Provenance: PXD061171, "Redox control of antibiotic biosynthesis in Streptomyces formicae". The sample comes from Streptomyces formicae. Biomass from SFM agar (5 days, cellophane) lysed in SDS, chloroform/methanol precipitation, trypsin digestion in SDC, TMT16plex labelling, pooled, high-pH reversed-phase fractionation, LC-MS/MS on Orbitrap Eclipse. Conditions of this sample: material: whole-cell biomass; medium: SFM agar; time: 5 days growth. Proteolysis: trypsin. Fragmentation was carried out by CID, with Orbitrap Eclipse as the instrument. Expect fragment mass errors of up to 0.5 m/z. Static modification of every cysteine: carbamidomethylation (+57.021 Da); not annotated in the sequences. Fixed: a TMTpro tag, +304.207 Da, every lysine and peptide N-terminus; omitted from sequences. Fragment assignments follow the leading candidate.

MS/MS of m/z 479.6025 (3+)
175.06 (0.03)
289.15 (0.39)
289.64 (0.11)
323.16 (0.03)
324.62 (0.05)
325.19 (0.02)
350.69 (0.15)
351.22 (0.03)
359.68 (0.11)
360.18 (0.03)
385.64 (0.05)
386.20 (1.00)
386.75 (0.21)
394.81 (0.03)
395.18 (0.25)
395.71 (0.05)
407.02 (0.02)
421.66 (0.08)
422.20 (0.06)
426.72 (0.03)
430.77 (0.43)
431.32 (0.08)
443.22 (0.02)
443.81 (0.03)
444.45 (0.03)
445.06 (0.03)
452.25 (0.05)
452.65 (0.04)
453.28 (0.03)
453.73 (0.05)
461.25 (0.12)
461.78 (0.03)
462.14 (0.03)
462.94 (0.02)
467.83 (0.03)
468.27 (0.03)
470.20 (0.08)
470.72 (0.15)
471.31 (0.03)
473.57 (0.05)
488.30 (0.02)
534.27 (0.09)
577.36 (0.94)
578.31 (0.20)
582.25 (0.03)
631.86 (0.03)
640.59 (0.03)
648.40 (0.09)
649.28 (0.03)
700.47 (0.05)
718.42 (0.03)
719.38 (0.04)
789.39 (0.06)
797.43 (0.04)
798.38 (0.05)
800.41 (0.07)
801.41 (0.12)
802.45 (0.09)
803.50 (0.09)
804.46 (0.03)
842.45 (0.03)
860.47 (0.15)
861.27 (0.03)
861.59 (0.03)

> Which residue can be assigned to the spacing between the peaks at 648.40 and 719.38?
Gap: 70.98 | Match: alanine (A) | Residue mass: 71.04

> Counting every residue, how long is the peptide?
The peptide has 12 residues.

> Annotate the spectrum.
175.06 (y1) | 577.36 (y5) | 289.15 (y5^2) | 648.40 (y6) | 719.38 (y7) | 452.25 (y9^2) | 534.27 (b3) | 718.42 (b5) | 789.39 (b6) | 860.47 (b7) | 430.77 (b7^2) | 631.86 (b11^2) | 386.20 (b6-H2O^2) | 842.45 (b7-H2O) | 421.66 (b7-H2O^2) | 470.72 (b8-H2O^2 or b8-NH3^2) | 578.31 (y5 isotope) | 649.28 (y6 isotope)

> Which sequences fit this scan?
- TAGPSAAPPAHR, 99%

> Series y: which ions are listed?
y1, y5, y6, y7 and y9.

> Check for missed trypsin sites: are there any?
There are none.

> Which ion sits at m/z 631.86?
m/z 631.86 = b11^2; the first 11 residues (TAGPSAAPPAH), charge 2+.